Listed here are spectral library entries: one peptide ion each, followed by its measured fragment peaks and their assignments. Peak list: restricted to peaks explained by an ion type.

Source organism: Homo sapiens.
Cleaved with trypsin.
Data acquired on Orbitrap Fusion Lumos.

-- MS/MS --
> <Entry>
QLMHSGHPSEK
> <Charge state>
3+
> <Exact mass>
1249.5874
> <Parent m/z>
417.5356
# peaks
pk 129.102 66 [y1-18]
pk 130.086 34 [y1-17]
pk 147.113 44 [y1]
pk 185.092 14 [internal PS]
pk 214.155 22 [a2]
pk 230.623 35 [y4^2]
pk 258.146 25 [y2-18]
pk 363.188 45 [y3]
pk 411.535 30 [p-18^3]
pk 411.862 27 [p-17^3]
pk 439.710 33 [y8^2]
pk 460.240 100 [y4]
pk 493.220 22 [b4-17]
pk 637.280 21 [b6-17]
pk 741.350 39 [y7]
Chance of being right: 0.99

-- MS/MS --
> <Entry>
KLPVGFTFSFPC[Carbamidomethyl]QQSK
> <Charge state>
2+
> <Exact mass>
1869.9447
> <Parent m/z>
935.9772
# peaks
pk 169.133 29 [internal PV-28]
pk 197.128 18 [internal PV]
pk 224.176 6 [b2-18]
pk 234.145 10 [y2]
pk 242.186 7 [b2]
pk 254.149 19 [internal PVG]
pk 258.092 5 [internal PC[Carbamidomethyl]]
pk 289.093 4 [internal C[Carbamidomethyl]Q]
pk 344.193 7 [y3-18]
pk 345.173 6 [y3-17]
pk 362.203 7 [y3]
pk 386.148 7 [internal PC[Carbamidomethyl]Q]
pk 401.216 16 [internal PVGF]
pk 472.254 5 [y4-18]
pk 473.237 8 [y4-17]
pk 480.278 4 [b9-18^2]
pk 502.263 5 [internal PVGFT]
pk 514.207 11 [internal PC[Carbamidomethyl]QQ]
pk 601.238 4 [internal PC[Carbamidomethyl]QQS]
pk 650.296 6 [y5]
pk 730.314 14 [y6-17]
pk 747.344 100 [y6]
pk 806.391 5 [y14-18^2]
pk 815.393 25 [y14^2]
pk 894.411 25 [y7]
pk 981.447 25 [y8]
pk 1124.614 9 [b10]
pk 1128.516 28 [y9]
pk 1211.564 5 [y10-18]
pk 1212.536 5 [y10-17]
pk 1229.556 31 [y10]
pk 1376.645 5 [y11]
pk 1415.654 5 [y12-18]
pk 1433.647 36 [y12]
pk 1532.731 7 [y13]
pk 1629.770 25 [y14]
Chance of being right: 0.99